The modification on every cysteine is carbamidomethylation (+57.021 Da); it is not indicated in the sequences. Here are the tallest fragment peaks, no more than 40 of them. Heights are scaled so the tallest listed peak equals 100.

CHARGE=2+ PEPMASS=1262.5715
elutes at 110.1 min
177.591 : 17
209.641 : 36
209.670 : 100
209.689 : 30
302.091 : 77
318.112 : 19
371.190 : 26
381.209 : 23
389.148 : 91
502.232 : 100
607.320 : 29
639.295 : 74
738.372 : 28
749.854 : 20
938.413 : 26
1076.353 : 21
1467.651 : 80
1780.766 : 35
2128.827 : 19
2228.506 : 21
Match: MADAIIEANQGEDDIEAVEESFK (fairly high, 90%)
Modified residues: none
Molecular formula: C106H166N26O43S
Calculated mass: 2523.1323 Da
Precursor error: -1.5 ppm
Intensity explained: 54%
Backbone bonds with an ion: 8 of 22
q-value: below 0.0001
Protein match: Small ribosomal subunit protein uS2 (rpsB, A0A3Q8CAP0)
Location: 217-239
Organism: Liquorilactobacillus hordei
Measured neutral mass: 2523.128 Da
Residues the ladder does not order: M1-D3, I6-E7, A8-Q10, G11-A17, S21-K23
Peak annotations: {"381.21": "y3", "639.30": "y5", "738.37": "y6", "1467.65": "y13", "1780.77": "y16", "318.11": "b3", "389.15": "b4", "502.23": "b5", "371.19": "int ADAI"}

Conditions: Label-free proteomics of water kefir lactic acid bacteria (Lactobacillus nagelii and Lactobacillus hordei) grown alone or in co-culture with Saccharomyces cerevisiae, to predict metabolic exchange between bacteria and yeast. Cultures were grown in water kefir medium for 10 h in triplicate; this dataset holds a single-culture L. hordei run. The sample: organism: Liquorilactobacillus hordei; strain: TMW 1.1822; material: whole culture cells; treatment: none (single culture); time: 10 hour; medium: water kefir medium. Digestion: trypsin. Acquisition: HCD on Q Exactive HF.